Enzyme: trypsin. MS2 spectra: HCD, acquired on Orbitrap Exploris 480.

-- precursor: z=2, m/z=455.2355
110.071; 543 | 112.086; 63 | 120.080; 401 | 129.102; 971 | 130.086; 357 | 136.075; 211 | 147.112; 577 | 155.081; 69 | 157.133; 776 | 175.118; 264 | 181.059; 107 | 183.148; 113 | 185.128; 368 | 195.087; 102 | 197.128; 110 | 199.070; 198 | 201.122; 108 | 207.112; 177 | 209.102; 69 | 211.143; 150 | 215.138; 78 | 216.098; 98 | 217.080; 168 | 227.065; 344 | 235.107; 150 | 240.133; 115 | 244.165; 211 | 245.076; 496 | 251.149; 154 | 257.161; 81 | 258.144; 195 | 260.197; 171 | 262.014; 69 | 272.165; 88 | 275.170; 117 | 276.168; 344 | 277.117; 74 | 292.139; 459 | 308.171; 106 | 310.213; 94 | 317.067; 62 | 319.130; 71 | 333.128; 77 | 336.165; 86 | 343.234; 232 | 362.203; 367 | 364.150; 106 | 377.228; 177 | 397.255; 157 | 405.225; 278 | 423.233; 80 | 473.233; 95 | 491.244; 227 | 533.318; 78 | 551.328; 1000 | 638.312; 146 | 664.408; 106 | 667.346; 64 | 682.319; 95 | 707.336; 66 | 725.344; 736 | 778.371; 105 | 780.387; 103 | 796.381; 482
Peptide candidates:
1. LASFESQK	almost certain, 99%
Modified residues: none; Calculated monoisotopic mass: 908.4603 Da; Precursor mass error: -4.3 ppm; Bonds covered: 7 of 7; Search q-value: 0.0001; Neutral mass: 908.456 Da; Residues whose order the peaks leave open: none
Fragment matches: 120.080 is imm(F), 129.102 is y1-H2O, 130.086 is y1-NH3, 147.112 is y1, 157.133 is a2, 185.128 is b2, 244.165 is a3, 257.161 is y2-H2O, 258.144 is y2-NH3, 275.170 is y2, 362.203 is y3, 364.150 is internal-SFE, 473.233 is y4-H2O, 491.244 is y4, 638.312 is y5, 707.336 is y6-H2O, 725.344 is y6, 778.371 is y7-H2O, 796.381 is y7